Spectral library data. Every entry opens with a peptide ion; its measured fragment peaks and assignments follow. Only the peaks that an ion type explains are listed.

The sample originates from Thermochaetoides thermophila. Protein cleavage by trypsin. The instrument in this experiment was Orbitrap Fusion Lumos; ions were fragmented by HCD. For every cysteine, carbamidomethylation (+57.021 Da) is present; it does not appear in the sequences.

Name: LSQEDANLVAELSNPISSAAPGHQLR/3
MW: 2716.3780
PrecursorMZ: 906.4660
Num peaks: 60
183.149 113 internal-PI-CO
201.087 64 internal-AE
201.123 52 b2+
211.144 43 internal-PI
216.098 65 internal-SQ
258.109 52 internal-QE
288.203 41 y2+
298.177 53 internal-PIS
300.156 46 internal-VAE
301.115 41 internal-DAN
311.172 69 b3-H2O+
314.171 40 internal-AEL
345.141 44 internal-SQE
354.202 77 y6++
355.125 35 internal-QED-H2O
373.136 40 internal-QED
414.199 60 internal-DANL
416.262 62 y3+
458.225 42 b4+
460.168 41 internal-SQED
512.271 36 y10++
527.283 55 internal-PISSAA
553.321 38 y4+
573.252 39 b5+
610.342 52 y5+
617.339 151 y12++
626.280 39 b6-H2O+
644.290 38 b6+
690.369 50 y6-NH3+
707.396 999 y6+
740.322 44 b7-H2O+
741.308 81 b7-NH3+
758.333 90 b7+
774.419 38 y15++
778.433 378 y7+
838.941 38 y16++
849.470 213 y8+
854.392 67 b8-NH3+
871.417 113 b8+
874.459 112 y17++
923.993 89 y18++
936.502 317 y9+
952.470 35 b9-H2O+
953.459 61 b9-NH3+
970.483 77 b9+
1006.508 36 y10-NH3+
1023.534 861 y10+
1037.555 37 y20++
1041.523 39 b10+
1136.618 132 y11+
1170.565 68 b11+
1195.110 36 y23++
1195.611 63 y23++ M+1
1216.651 36 y12-NH3+
1233.671 798 y12+
1347.714 170 y13+
1434.746 210 y14+
1547.828 69 y15+
1676.872 47 y16+
1747.909 81 y17+
Assignment confidence: 99%